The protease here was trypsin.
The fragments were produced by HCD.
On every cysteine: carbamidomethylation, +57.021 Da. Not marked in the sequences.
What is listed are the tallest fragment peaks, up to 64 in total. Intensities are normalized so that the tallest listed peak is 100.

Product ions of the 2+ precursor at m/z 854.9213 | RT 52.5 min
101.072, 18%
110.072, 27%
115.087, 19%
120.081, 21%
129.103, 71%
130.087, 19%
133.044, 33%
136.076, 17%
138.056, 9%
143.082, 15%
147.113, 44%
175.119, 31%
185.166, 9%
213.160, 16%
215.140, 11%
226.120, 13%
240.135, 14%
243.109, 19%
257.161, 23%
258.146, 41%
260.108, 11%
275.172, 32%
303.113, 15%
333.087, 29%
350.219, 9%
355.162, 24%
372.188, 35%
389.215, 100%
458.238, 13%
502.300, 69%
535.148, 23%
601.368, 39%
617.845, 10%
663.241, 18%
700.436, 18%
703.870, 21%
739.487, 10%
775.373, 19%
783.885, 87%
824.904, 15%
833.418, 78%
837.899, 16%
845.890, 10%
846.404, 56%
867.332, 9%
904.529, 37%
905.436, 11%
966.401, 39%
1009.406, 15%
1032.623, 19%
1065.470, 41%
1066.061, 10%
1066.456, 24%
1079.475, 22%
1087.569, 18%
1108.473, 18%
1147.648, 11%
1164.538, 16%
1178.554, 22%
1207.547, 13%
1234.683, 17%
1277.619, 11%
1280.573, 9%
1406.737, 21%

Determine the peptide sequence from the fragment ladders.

At charge 2+, a precursor m/z of 854.9213 gives a neutral mass of 1707.828 Da.

y fragments, read from the C-terminus, starting with one water and one proton (19.018):
y1 147.113: +128.095 = K
y2 275.172: +128.059 = Q
y3 389.215: +114.043 = N
y4 502.300: +113.085 = L/I
y5 601.368: +99.068 = V
y6 700.436: +99.068 = V
y8 904.529: +204.093 = maybe F + G; order not shown
y9 1032.623: +128.094 = K
y10 1147.648: +115.025 = D
y11 1234.683: +87.035 = S
y13 1406.737: +172.054 = maybe D + G; order not shown
Delta mass, final y ion to intact peptide (MH+): 302.10 = an unread stretch

The b ions, taken from the N-terminus, build up from a proton (1.007):
b 143.082: +142.075 = tentatively A + A
b 303.113: +160.031 = C(+57.02)
b 1009.406: +706.293 = an unread stretch
b 1108.473: +99.067 = V
b 1207.547: +99.074 = V

The steps fix [142.075]C[172.054]SDK[204.093]VVLNQK, where a mass stands for residues that they leave open. L stands for leucine or isoleucine, which have the same mass.

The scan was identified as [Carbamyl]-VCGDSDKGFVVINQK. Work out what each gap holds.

142.075 Da is [Carbamyl]-V, whose residues add up to 142.074.
172.054 Da is GD, whose residues add up to 172.048.
204.093 Da is GF, whose residues add up to 204.090.
Its calculated mass is 1707.825 Da, and the precursor gives 1707.828.

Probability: 99%
Interpreted peaks:
y1	147.113
y2	275.172
y3	389.215
y4	502.300
y5	601.368
y6	700.436
y8	904.529
y9	1032.623
y10	1147.648
y11	1234.683
y11++	617.845
y13	1406.737
y13++	703.870
y14++	783.885
b1	143.082
b2	303.113
b9	1009.406
b10	1108.473
b11	1207.547
y1-H2O	129.103
y1-NH3	130.087
y2-H2O	257.161
y2-NH3	258.146
y3-NH3	372.188
y14-NH3++	775.373
a1	115.087
precursor-NH3++	846.404
internal VI-CO	185.166
internal VI	213.160
internal NQ	243.109
internal CGD	333.087
immonium Q	101.072
immonium F	120.081
immonium C(cam)	133.044